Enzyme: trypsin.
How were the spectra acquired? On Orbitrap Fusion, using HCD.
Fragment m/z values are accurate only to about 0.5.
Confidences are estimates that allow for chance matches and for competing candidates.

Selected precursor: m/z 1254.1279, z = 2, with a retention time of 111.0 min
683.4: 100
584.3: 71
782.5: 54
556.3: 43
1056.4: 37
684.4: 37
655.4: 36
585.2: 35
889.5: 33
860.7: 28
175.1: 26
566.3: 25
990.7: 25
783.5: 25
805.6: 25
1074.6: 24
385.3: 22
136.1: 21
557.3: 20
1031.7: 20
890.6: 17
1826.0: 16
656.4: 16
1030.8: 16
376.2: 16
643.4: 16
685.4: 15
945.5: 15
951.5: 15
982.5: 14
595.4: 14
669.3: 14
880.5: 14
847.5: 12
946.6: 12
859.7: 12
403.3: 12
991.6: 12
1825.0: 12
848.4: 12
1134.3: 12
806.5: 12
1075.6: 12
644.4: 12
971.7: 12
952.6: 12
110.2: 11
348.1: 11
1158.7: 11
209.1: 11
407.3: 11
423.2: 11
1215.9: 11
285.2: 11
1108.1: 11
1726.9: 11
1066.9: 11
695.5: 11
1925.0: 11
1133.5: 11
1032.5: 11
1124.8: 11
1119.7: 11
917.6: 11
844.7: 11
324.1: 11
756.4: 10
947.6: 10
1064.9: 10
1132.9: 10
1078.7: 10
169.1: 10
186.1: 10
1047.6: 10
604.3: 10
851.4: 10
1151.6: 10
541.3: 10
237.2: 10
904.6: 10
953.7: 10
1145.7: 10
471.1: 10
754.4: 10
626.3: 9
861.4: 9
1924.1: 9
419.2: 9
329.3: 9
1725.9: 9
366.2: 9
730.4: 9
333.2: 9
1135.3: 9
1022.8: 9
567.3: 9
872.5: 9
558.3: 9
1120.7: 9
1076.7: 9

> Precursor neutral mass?
By the relation M = (m/z − 1.00728) × 2, M is 2506.241 Da.

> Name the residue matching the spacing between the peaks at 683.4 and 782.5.
The spacing comes out at 99.1. That corresponds to valine (V), residue mass 99.1.

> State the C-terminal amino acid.
Residue: arginine (R).

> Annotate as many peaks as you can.
y1+ +R at 175.1; y3+ +ID at 403.3; y7+ at 889.5; y8+ +T at 990.7; y9+ +E at 1119.7; y14+ at 1725.9; y15+ +V at 1825.0; b3+ +LFD at 376.2; b5+ +AH at 584.3; b6+ +V at 683.4; b7+ +V at 782.5; b8+ +Y at 945.5; b9+ +E at 1074.6; b10+ +A at 1145.7; y3-H2O+ at 385.3; y7-NH3+ at 872.5; a3+ at 348.1; a4+ at 419.2; a5+ at 556.3; a6+ at 655.4; a7+ at 754.4; y4+ or b5-H2O+ at 566.3; y16+ or b17-H2O+ at 1924.1; immonium H at 110.2; immonium Y at 136.1; b5+ M+1 at 585.2; b6+ M+1 at 684.4; b7+ M+1 at 783.5; y7+ M+1 at 890.6; y8+ M+1 at 991.6; b9+ M+1 at 1075.6; y9+ M+1 at 1120.7; y14+ M+1 at 1726.9; y15+ M+1 at 1826.0

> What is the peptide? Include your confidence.
LFDAHVVYEAENETPLLYIDR, probability 99%

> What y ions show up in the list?
y1, y3, y7, y8, y9, y14 and y15.

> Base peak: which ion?
The ion b6+ gives the peak at m/z 683.4; it corresponds to the first 6 residues (LFDAHV), charge 1+.